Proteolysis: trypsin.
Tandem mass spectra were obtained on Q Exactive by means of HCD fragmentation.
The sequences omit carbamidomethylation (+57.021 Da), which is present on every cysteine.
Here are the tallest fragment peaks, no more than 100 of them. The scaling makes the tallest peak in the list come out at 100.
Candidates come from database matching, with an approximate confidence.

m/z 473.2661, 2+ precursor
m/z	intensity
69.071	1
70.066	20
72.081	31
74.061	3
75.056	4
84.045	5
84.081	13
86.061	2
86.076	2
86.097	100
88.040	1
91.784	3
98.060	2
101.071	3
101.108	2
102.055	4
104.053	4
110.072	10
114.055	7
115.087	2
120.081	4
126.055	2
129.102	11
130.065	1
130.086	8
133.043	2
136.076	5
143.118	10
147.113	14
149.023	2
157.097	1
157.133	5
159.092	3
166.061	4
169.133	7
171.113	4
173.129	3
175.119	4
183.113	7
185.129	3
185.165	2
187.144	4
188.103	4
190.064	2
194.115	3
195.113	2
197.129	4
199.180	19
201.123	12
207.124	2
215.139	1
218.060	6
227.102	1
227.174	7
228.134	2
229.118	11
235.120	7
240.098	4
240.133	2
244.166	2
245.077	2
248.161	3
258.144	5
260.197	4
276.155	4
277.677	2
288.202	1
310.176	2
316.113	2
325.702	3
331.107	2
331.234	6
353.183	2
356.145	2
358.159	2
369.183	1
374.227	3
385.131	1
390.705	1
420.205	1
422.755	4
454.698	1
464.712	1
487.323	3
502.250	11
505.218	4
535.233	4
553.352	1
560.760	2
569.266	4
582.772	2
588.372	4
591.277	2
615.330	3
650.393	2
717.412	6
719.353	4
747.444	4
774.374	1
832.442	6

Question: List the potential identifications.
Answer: LDETGVALK
Reliability: confident

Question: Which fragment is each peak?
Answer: 72.08 (immonium V) | 74.06 (immonium T) | 84.05 (immonium E-H2O) | 84.08 (immonium K-NH3) | 86.10 (immonium L/I) | 88.04 (immonium D) | 101.11 (immonium K) | 102.06 (immonium E) | 129.10 (y1-H2O) | 130.09 (y1-NH3) | 147.11 (y1) | 201.12 (a2) | 228.13 (int GVA) | 229.12 (b2) | 240.13 (int TGV-H2O) | 244.17 (y5++) | 258.14 (int TGV) | 260.20 (y2) | 331.23 (y3) | 358.16 (b3) | 487.32 (y5) | 588.37 (y6) | 717.41 (y7) | 832.44 (y8)

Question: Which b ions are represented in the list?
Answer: b2 and b3.

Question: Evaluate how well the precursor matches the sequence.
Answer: The error is -0.2 ppm, given a calculated m/z of 473.2662.

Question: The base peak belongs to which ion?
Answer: At m/z 86.097: immonium L/I, corresponding to the immonium ion of leucine or isoleucine.

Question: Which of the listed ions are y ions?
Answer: y1, y2, y3, y5, y6, y7 and y8.